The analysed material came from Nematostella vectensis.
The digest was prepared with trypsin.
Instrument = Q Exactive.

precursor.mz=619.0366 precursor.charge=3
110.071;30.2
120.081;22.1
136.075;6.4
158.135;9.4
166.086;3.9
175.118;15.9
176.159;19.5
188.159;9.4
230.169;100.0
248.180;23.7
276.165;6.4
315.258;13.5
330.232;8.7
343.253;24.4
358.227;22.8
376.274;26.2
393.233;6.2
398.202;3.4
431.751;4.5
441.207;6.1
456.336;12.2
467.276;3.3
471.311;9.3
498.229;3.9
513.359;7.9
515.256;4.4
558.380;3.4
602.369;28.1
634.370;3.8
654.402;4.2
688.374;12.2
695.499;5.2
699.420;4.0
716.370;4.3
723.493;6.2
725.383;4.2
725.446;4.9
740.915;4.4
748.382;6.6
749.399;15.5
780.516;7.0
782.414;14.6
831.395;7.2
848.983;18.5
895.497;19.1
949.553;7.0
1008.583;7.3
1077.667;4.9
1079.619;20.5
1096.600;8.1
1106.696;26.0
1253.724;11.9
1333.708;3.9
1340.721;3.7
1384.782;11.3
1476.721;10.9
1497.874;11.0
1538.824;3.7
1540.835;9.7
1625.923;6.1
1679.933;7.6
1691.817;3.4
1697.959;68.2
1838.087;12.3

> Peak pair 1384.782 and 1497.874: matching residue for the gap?
The gap comes to 113.092. The residue that fits is leucine or isoleucine (L/I), residue mass 113.084.

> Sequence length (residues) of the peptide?
A total of 9 residues.

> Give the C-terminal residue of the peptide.
K, that is, lysine.

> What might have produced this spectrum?
(tmt)-QIYDK(tmt)FPEK(tmt) (99%)

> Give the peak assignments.
120.081: imm. F | 136.075: imm. Y | 230.169: tag ion | 330.232: a1 | 358.227: b1 | 376.274: y1 | 471.311: b2 | 602.369: y3 | 634.370: b3 | 749.399: b4 | 1106.696: y5 | 1253.724: b6 | 1384.782: y7 | 1497.874: y8